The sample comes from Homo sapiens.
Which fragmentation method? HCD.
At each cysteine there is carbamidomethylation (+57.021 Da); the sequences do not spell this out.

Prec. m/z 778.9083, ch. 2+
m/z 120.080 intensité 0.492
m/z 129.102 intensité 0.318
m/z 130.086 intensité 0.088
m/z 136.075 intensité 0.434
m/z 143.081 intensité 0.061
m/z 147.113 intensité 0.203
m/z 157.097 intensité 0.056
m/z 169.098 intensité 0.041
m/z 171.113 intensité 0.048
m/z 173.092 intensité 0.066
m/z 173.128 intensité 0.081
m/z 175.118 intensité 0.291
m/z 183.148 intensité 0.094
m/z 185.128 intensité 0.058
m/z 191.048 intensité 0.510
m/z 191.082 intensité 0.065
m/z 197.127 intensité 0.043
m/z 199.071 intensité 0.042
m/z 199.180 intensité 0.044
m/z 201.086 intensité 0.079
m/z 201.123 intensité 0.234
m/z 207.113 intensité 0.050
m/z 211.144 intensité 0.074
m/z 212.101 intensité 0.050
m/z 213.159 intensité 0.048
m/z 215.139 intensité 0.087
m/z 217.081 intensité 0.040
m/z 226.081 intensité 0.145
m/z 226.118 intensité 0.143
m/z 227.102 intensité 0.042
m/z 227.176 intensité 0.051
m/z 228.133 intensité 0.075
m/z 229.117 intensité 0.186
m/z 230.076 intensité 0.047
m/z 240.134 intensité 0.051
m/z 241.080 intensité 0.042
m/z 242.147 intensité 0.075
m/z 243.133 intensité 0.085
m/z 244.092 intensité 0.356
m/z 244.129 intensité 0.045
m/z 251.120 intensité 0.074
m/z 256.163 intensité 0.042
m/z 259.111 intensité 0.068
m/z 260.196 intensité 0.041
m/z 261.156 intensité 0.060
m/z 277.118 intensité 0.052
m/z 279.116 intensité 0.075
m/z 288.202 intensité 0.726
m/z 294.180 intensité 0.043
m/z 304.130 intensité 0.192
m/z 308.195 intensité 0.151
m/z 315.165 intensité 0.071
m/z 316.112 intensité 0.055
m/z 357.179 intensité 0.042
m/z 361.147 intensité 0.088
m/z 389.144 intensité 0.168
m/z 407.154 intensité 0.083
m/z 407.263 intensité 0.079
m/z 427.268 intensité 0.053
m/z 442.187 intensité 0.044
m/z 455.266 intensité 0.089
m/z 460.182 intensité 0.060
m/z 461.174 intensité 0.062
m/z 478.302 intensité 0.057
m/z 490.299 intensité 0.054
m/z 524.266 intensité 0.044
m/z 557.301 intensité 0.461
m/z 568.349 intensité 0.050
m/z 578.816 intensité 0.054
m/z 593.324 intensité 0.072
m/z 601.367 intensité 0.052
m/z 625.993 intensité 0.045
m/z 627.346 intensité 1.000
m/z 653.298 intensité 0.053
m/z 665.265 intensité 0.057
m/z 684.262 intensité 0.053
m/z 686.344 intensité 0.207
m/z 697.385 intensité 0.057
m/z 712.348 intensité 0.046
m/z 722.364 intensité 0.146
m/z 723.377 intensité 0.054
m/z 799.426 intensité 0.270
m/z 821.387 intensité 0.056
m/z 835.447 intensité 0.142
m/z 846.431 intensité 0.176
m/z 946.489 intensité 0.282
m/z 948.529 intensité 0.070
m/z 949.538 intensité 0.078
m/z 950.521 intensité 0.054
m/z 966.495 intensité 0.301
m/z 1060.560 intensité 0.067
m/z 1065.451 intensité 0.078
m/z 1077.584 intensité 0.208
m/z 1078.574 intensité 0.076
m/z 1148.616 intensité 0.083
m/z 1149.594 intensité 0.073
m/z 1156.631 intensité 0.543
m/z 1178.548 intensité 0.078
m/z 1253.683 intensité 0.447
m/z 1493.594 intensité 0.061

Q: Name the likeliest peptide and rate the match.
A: [+43.0058]-M[+15.9949]LPPLFLEPGDLR
P(correct): 99%
Could also be: nothing close

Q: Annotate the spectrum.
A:
120.080	immonium F
175.118	y1
183.148	internal-LP-CO
191.048	b1
201.123	internal-DL-CO
211.144	internal-LP
215.139	internal-LE-CO
227.102	internal-EP
229.117	internal-DL
240.134	b2-CH4SO
243.133	internal-LE
261.156	internal-LF
288.202	y2
304.130	b2
308.195	internal-LPP
455.266	internal-PPLF
557.301	y5
568.349	internal-PPLFL
578.816	y10++
627.346	y11++
686.344	y6
697.385	internal-PPLFLE
799.426	y7
946.489	y8
1156.631	y10
1253.683	y11